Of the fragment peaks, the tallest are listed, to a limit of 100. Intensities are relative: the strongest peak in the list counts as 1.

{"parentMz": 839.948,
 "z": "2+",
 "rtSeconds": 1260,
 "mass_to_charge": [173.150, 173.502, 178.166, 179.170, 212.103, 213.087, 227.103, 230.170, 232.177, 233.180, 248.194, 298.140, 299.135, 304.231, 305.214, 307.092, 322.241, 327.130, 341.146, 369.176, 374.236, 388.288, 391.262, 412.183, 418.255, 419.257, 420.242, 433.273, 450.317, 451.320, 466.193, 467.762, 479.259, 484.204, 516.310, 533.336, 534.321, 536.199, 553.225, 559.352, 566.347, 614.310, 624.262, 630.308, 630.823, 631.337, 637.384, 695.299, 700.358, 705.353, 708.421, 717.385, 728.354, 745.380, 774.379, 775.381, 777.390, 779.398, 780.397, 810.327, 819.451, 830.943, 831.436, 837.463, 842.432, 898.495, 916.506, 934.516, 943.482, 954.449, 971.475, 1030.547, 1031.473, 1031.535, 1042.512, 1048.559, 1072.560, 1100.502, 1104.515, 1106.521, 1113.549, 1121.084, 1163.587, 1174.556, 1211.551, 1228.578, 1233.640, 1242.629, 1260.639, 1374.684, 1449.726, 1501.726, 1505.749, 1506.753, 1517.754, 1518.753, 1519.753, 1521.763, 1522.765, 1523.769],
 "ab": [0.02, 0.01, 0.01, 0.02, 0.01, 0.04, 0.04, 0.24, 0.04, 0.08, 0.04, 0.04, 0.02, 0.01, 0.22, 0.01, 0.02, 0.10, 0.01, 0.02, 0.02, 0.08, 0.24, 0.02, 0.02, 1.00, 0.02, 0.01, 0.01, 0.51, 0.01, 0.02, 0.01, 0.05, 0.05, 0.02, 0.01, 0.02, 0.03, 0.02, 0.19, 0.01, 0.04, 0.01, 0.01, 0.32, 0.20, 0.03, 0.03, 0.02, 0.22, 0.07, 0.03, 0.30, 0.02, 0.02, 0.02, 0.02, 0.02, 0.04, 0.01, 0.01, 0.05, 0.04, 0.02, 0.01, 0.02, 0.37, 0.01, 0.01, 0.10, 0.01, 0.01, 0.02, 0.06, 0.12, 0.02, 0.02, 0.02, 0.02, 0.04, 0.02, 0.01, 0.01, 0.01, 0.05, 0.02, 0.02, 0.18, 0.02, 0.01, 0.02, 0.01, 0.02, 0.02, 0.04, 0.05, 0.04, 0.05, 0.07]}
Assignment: (tmtpro)-NPDNPEAADK(tmtpro), probability 99%
Calculated monoisotopic mass: 1677.8819 Da
Matched intensity: 77%
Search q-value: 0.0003
Precursor neutral mass: 1677.881 Da
Order not fixed by the main ion series: none
Annotated peaks: 451.32 y1, 566.35 y2, 637.38 y3, 708.42 y4, 837.46 y5, 934.52 y6, 467.76 y6^2, 1048.56 y7, 1163.59 y8, 1260.64 y9, 630.82 y9^2, 419.26 b1, 516.31 b2, 631.34 b3, 745.38 b4, 842.43 b5, 971.48 b6, 1042.51 b7, 1113.55 b8, 1228.58 b9, 819.45 y5-18, 916.51 y6-18, 1030.55 y7-18, 1031.54 y7-17, 1242.63 y9-18, 614.31 b3-17, 728.35 b4-17, 954.45 b6-17, 1211.55 b9-17, 391.26 a1, 717.39 a4, 943.48 a6, 830.94 precursor-18^2, 831.44 precursor-17^2, 212.10 internal-NP, 213.09 internal-PD, 227.10 internal-PE, 298.14 internal-PEA, 327.13 internal-PDN, 341.15 internal-NPE, 369.18 internal-PEAA, 412.18 internal-NPEA, 484.20 internal-PEAAD, 553.23 internal-PDNPE, 624.26 internal-PDNPEA, 305.21 cleaved tag

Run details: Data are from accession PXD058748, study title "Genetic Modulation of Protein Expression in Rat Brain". The sample was prepared from Rattus norvegicus. The sample: material: whole brain. enzyme=trypsin. Acquired on Orbitrap Fusion with HCD.